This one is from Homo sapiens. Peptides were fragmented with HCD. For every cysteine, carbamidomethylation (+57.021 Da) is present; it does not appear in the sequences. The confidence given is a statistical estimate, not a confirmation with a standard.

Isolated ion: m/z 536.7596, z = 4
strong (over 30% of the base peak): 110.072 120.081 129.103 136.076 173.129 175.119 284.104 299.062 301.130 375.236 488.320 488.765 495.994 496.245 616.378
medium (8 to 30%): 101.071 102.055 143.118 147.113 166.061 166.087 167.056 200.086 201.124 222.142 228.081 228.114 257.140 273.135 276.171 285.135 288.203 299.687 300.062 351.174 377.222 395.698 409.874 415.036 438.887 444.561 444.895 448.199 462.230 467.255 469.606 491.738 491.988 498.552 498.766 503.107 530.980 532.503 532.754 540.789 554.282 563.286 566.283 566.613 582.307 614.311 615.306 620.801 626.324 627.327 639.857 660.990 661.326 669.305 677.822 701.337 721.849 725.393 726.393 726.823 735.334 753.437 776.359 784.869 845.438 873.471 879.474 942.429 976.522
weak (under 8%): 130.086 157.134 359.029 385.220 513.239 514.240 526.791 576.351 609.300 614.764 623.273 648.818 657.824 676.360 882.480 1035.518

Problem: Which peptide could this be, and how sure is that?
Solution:
1) YHFKVDNDENEHQLSLR [very strong]

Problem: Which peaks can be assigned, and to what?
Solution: {"Q immonium": 101.07, "E immonium": 102.06, "H immonium": 110.07, "F immonium": 120.08, "Y immonium": 136.08, "int LS-28": 173.13, "y1": 175.12, "int LS": 201.12, "int HF-28": 257.14, "a2": 273.14, "int FK": 276.17, "int HF": 285.14, "y2": 288.20, "y5-18^2+": 299.69, "b2": 301.13, "y3": 375.24, "y6^2+": 377.22, "b6^2+": 395.70, "b3": 448.20, "y4": 488.32, "y16^4+": 495.99, "y16^4+ iso1": 496.25, "y8^2+": 498.77, "precursor-17^4+": 532.50, "precursor-17^4+ iso1": 532.75, "y9-18^2+": 554.28, "y9^2+": 563.29, "y14^3+": 566.28, "y14^3+ iso1": 566.61, "y15^3+": 615.31, "y5": 616.38, "y10^2+": 620.80, "y16^3+": 660.99, "y16^3+ iso1": 661.33, "y11-17^2+": 669.31, "y11^2+": 677.82, "y12-17^2+": 726.82, "y12^2+": 735.33, "y6": 753.44, "y13-17^2+": 776.36, "y13^2+": 784.87, "y7": 882.48}